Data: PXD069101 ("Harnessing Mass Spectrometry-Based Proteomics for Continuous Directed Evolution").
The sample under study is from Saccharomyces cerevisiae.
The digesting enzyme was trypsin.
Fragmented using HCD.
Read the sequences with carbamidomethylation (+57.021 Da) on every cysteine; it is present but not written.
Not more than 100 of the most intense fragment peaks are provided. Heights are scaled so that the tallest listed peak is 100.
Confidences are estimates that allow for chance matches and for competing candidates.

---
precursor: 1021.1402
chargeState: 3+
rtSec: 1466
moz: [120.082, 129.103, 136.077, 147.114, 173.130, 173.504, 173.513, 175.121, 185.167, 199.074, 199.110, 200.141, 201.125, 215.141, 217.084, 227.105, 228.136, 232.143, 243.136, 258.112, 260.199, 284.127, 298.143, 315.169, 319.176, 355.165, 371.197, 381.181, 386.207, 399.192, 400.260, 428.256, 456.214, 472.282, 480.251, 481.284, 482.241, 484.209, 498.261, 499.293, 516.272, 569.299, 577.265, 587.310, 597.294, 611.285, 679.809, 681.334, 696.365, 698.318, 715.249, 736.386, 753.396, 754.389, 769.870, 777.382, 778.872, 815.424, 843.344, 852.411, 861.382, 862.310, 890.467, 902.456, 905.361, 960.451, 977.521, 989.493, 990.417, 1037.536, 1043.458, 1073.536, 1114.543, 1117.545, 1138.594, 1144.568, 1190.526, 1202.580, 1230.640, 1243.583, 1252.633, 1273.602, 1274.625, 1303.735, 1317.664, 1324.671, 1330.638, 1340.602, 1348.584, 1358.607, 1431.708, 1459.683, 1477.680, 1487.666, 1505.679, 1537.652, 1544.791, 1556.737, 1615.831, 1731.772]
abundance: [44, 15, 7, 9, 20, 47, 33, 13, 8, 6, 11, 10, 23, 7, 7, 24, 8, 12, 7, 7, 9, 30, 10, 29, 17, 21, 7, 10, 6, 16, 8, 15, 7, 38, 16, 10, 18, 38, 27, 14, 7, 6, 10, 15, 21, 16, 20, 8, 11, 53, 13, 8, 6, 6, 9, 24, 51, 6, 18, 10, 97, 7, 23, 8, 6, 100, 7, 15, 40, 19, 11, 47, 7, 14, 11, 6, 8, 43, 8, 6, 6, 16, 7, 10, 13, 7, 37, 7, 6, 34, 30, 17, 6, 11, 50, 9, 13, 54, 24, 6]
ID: ESVTVKPDEEEDFPEGAEIVYSEYSGR
Confidence in the match: 0.99
Competing matches: none found
Mods: none | Error: +8.6 ppm | From protein: Urea amidolyase (DUR1,2, P32528) | Position in protein: 1747-1773 | Organism: Saccharomyces cerevisiae | Observed mass: 3060.399 Da | Stretches of unproven order: E1-S2, V3-V5, K6-E10, G16-A17
Matched peaks: y1+ = 175.121 | y2+ = 232.143 | y3+ = 319.176 | y4+ = 482.241 | y5+ = 611.285 | y6+ = 698.318 | y7+ = 861.382 | y8+ = 960.451 | y9+ = 1073.536 | y10+ = 1202.580 | y12+ = 1330.638 | y13+ = 1459.683 | y14+ = 1556.737 | y14++ = 778.872 | y15++ = 852.411 | b2+ = 217.084 | b5+ = 516.272 | b10+ = 1114.543 | b11+ = 1243.583 | b12+ = 1358.607 | b12++ = 679.809 | b13+ = 1505.679 | b15+ = 1731.772 | y14-H2O++ = 769.870 | b2-H2O+ = 199.074 | b3-H2O+ = 298.143 | b4-H2O+ = 399.192 | b5-H2O+ = 498.261 | b12-H2O+ = 1340.602 | b13-H2O+ = 1487.666 | a13+ = 1477.680 | internal VT-CO = 173.130 | internal PE-CO = 199.110 | internal VT = 201.125 | internal EI-CO = 215.141 | internal PE = 227.105 | internal EI = 243.136 | internal EGA = 258.112 | internal PEG = 284.127 | internal PEGA = 355.165 | internal GAEI = 371.197 | internal PEGAE = 484.209 | internal PEGAEI = 597.294 | internal PDEEED = 715.249 | imm. F = 120.082 | imm. Y = 136.077